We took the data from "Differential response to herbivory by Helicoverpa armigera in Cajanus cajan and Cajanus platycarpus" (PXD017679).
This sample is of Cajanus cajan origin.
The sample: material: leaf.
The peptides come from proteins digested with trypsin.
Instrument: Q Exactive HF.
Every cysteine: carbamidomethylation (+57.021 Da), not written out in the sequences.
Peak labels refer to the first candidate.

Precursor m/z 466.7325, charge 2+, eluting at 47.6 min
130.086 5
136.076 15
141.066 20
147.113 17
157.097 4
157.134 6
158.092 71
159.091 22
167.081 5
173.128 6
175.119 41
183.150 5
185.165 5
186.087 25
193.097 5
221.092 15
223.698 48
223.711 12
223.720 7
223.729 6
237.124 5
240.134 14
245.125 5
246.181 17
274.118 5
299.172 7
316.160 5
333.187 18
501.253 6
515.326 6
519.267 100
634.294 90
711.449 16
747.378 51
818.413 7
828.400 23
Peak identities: {"175.119": "y1", "333.187": "y3", "519.267": "y4", "634.294": "y5", "747.378": "y6", "818.413": "y7", "186.087": "b2", "299.172": "b3", "245.125": "y2-NH3", "316.160": "y3-NH3", "501.253": "y4-H2O", "158.092": "a2", "159.091": "immonium W"}
Top candidate: NAIDWASR 0.99
Monoisotopic mass: 931.4512 Da
Precursor mass error: -0.8 ppm
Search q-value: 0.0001
Neutral mass: 931.450 Da
Residues the ladder does not order: A6-S7